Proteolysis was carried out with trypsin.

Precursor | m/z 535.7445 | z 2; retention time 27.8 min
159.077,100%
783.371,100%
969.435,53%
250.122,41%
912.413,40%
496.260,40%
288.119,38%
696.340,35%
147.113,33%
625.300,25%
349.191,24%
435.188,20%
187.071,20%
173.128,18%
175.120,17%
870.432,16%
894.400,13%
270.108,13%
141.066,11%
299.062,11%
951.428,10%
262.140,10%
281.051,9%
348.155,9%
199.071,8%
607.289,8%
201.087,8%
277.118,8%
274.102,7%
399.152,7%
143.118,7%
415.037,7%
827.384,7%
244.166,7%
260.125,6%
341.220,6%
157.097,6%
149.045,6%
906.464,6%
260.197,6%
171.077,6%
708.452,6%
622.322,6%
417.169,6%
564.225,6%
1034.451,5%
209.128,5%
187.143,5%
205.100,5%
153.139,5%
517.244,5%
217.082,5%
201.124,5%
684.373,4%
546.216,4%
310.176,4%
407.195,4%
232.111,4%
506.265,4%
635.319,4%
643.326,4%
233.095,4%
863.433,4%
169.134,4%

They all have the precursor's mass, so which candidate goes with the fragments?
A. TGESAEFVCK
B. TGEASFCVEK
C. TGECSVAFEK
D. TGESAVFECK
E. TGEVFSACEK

The answer is A.

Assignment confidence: 99%
Fragment matches: 141.066 b2-H2O; 147.113 y1; 159.077 b2; 187.071 GE internal; 199.071 ES-H2O internal; 201.087 AE internal; 217.082 ES internal; 232.111 y2-H2O; 233.095 y2-NH3; 250.122 y2; 260.125 a3; 270.108 b3-H2O; 274.102 GES internal; 277.118 EF internal; 288.119 b3; 348.155 AEF internal; 349.191 y3; 435.188 SAEF internal; 496.260 y4; 607.289 y5-H2O; 625.300 y5; 696.340 y6; 783.371 y7; 894.400 y8-H2O; 912.413 y8; 951.428 y9-H2O; 969.435 y9